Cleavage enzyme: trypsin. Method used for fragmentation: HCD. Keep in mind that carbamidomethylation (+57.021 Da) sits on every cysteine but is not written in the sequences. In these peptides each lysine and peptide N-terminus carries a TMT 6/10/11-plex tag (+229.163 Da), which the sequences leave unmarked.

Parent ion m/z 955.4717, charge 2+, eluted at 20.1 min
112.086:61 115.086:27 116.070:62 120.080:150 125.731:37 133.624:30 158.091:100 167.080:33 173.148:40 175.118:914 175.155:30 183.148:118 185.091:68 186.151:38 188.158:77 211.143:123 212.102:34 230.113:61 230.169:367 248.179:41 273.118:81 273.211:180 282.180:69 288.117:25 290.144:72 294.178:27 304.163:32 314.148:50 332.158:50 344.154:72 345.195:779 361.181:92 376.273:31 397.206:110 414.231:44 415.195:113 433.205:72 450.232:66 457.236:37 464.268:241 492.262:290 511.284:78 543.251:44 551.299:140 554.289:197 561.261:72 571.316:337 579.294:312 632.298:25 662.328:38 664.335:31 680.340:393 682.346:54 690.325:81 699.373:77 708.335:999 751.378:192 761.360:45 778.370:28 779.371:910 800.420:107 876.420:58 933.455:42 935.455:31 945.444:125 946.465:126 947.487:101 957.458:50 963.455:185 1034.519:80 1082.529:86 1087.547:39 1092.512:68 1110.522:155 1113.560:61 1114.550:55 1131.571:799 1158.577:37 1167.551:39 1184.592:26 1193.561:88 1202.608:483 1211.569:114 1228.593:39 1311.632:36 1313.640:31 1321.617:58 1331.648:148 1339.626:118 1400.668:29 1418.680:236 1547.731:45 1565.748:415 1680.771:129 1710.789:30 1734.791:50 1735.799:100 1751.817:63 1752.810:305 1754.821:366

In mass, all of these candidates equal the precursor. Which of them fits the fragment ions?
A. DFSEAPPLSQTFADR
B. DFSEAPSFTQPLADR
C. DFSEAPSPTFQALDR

The peptide is DFSEAPSFTQPLADR (B). Matching b and y ions: 15 for A, 23 for B and 16 for C.

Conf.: very high
Labelled peaks: 708.335: b_4+, 175.118: y_1+, 779.371: b_5+, 1131.571: y_10+, 345.195: b_1+, 1202.608: y_11+, 1565.748: y_14+, 680.340: a_4+, 230.169: tag ion, 571.316: y_5+, 579.294: b_3+, 492.262: b_2+, 464.268: a_2+, 1418.680: y_13+, 554.289: y_5-NH3+, 751.378: a_5+, 963.455: b_7+, 1110.522: b_8+, 120.080: imm. F, 1331.648: y_12+, 551.299: a_3+, 946.465: prec-H2O++, 945.444: b_7-H2O+, 211.143: internal-PL, 183.148: internal-PL-CO, 1339.626: b_10+, 1211.569: b_9+, 397.206: internal-PLAD, 800.420: y_7+, 947.487: y_8+, 158.091: y_1-NH3+, 361.181: y_3+, 1193.561: b_9-H2O+, 1082.529: a_8+, 690.325: b_4-H2O+, 273.118: y_2-NH3+, 1034.519: y_9+, 699.373: y_6+, 290.144: y_2+, 561.261: internal-PSFTQ, 433.205: internal-PSFT, 344.154: y_3-NH3+, 282.180: internal-PLA, 1092.512: b_8-H2O+, 185.091: internal-PS, 112.086: imm. R-NH3, 1113.560: y_10-H2O+, 230.113: internal-TQ, 1321.617: b_10-H2O+, 876.420: b_6+, 1114.550: y_10-NH3+, 682.346: y_6-NH3+, 332.158: internal-PSF, 314.148: internal-PSF-H2O, 761.360: b_5-H2O+, 1547.731: y_14-H2O+, 457.236: y_4-NH3+, 1311.632: a_10+, 212.102: internal-TQ-H2O, 167.080: internal-PS-H2O, 1313.640: y_12-H2O+, 935.455: a_7+, 1400.668: y_13-H2O+, 1184.592: y_11-H2O+, 288.117: internal-SEA